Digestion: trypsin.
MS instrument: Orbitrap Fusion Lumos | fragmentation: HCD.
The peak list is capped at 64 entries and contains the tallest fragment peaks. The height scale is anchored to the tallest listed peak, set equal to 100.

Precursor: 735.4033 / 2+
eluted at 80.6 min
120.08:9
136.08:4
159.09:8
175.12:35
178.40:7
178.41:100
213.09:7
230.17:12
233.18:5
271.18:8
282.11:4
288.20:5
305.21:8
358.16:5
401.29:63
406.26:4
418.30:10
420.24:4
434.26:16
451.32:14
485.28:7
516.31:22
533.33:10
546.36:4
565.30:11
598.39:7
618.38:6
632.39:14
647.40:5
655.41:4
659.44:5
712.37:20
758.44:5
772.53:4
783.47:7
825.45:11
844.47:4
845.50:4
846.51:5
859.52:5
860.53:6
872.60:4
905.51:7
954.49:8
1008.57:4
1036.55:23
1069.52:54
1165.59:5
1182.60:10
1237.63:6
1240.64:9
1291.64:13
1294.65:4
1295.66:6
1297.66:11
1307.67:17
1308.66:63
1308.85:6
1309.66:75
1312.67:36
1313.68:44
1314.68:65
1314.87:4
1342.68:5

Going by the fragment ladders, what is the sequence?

From precursor m/z 735.4033 and charge 2+, the neutral mass comes to 1468.792 Da.

Stepping through the y ions from the C-terminus, beginning from water plus a proton (19.018):
y1 175.12: +156.10 = R
y2 288.20: +113.08 = L/I
y3 401.29: +113.09 = L/I
y4 516.31: +115.02 = D
y6 758.44: +242.13 = a mass that would fit E + L/I
y7 905.51: +147.07 = F
y8 1036.55: +131.04 = M
How far from the last y ion to MH+? 433.25 = E with the terminal +304.21

From a start of one proton (1.007), the b ions read from the N-terminal end:
b1 434.26: +433.25 = E with the terminal +304.21
b2 565.30: +131.04 = M
b3 712.37: +147.07 = F
b4 825.45: +113.08 = L/I
b5 954.49: +129.04 = E
b6 1069.52: +115.03 = D
b7 1182.60: +113.08 = L/I
Last b ion to whole peptide (MH+, less water): 269.19 = a mass that would fit L/I + R

The match is [TMTpro]-EMFLEDILR (calculated mass 1468.792 Da). These steps cannot tell L from I.

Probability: 99%
Explained peaks:
- 401.29: y3
- 1069.52: b6
- 175.12: y1
- 1036.55: y8
- 516.31: y4
- 712.37: b3
- 434.26: b1
- 565.30: b2
- 825.45: b4
- 1182.60: b7
- 120.08: Imm-F
- 305.21: cleaved tag
- 954.49: b5
- 271.18: y2-NH3
- 905.51: y7
- 288.20: y2
- 758.44: y6
- 358.16: internal LED
- 406.26: a1